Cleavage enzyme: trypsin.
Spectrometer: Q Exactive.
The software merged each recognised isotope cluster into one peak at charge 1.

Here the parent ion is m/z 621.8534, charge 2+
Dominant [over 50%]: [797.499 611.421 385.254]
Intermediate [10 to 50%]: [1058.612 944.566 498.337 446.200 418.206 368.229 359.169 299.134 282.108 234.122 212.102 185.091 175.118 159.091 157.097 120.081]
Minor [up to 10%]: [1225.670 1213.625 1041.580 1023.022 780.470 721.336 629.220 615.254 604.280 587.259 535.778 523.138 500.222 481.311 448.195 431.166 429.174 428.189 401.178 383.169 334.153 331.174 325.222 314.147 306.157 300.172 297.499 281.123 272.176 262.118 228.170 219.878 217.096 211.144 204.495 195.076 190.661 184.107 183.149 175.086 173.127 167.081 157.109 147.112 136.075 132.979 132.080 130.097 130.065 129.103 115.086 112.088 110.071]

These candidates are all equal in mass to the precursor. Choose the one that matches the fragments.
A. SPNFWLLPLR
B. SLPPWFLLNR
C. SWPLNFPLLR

A, peptide SPNFWLLPLR. The b and y ions that match come to 10 for A, 1 for B and 2 for C.

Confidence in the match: 0.99
Peak annotations:
  797.499 y6
  611.421 y5
  385.254 y3
  944.566 y7
  498.337 y4
  157.097 a2
  175.118 y1
  1058.612 y8
  185.091 b2
  368.229 y3-NH3
  212.102 internal PN
  418.206 a4
  282.108 b3-NH3
  234.122 internal NF-CO
  299.134 b3
  446.200 b4
  120.081 imm F
  159.091 imm W
  359.169 internal PNF
  281.123 b3-H2O
  183.149 internal LP-CO
  184.107 internal PN-CO
  448.195 internal NFW
  262.118 internal NF
  481.311 y4-NH3
  334.153 internal FW
  428.189 b4-H2O
  167.081 b2-H2O
  211.144 internal LP
  429.174 b4-NH3
  306.157 internal FW-CO
  300.172 internal WL
  272.176 internal WL-CO
  615.254 b5-NH3
  1041.580 y8-NH3
  780.470 y6-NH3
  112.088 imm R-NH3
  157.109 y1-H2O